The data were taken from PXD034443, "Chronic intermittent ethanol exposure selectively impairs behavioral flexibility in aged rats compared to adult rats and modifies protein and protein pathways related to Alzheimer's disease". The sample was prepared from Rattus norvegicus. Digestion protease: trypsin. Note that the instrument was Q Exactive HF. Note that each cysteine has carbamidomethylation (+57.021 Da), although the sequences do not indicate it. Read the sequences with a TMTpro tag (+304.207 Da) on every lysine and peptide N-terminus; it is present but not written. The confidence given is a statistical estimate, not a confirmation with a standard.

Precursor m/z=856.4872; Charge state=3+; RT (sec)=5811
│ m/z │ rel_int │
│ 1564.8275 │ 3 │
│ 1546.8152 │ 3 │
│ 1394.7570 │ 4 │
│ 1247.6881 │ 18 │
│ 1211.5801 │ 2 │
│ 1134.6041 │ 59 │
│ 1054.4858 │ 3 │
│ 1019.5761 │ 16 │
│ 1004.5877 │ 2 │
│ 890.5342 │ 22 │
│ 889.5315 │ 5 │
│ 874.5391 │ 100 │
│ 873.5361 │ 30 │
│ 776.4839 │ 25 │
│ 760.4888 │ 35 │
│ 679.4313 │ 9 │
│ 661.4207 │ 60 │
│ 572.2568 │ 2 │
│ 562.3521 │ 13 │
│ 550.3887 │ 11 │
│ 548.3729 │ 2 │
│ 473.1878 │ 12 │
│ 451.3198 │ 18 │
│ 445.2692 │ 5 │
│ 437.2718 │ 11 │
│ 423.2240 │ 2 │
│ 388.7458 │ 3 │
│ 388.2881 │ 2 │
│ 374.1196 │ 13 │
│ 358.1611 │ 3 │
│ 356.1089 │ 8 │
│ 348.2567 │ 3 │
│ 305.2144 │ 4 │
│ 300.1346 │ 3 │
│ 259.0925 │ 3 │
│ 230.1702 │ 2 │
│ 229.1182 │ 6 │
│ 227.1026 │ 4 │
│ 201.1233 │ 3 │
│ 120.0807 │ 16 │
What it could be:
1. SGLVVEEDLFSTLPPEVK, firm, 99%
Chemical formula: C105[13C]14H193N21[15N]4O36; Monoisotopic mass: 2566.4391 Da; Error: +0.3 ppm; Share of listed intensity explained: 54%; Backbone bonds with an ion: 9 of 17; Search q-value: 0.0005; Taxon: Rattus norvegicus; Residues the ladder does not order: S1-L3, E7-L13
Peak annotations: 661.4207 (b4), 760.4888 (b5), 873.5361 (y5), 776.4839 (y4), 451.3198 (y1), 120.0807 (imm(F)), 562.3521 (b3), 374.1196 (internal-EED), 473.1878 (internal-VEED), 550.3887 (y2), 437.2718 (y5^2), 679.4313 (y3), 356.1089 (internal-EED-H2O), 229.1182 (internal-VE), 889.5315 (b6), 305.2144 (cleaved tag), 227.1026 (internal-PE), 388.7458 (y4^2), 259.0925 (internal-EE), 358.1611 (internal-VEE), 201.1233 (internal-VE-CO), 423.2240 (internal-PPEV)